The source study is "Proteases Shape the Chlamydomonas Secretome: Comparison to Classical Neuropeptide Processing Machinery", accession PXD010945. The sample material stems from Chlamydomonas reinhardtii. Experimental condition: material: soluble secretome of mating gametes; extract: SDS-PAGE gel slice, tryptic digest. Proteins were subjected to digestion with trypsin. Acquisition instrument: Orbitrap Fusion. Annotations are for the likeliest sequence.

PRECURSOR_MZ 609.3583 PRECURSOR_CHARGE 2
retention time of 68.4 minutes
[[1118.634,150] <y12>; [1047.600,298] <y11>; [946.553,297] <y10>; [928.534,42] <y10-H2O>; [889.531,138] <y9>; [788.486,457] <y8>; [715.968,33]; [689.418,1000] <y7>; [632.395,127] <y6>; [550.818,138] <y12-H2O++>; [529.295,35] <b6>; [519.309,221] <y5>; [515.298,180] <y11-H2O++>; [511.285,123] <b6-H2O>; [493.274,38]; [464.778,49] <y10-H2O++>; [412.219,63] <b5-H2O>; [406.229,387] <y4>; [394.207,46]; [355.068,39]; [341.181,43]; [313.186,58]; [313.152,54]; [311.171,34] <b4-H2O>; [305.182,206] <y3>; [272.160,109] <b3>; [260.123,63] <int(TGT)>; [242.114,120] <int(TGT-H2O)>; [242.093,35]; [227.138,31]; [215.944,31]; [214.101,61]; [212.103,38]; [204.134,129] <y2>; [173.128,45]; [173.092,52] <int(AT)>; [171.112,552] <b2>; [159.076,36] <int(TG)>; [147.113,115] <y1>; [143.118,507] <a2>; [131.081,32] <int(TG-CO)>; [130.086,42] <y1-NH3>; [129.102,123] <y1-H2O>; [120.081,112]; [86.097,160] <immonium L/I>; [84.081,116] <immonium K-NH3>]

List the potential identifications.
- VATGTVGLITTGK (99%)

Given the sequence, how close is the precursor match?
m/z (calc) = 609.3586; error = -0.5 ppm.

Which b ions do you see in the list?
b2, b3 and b6.

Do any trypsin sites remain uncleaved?
No, none.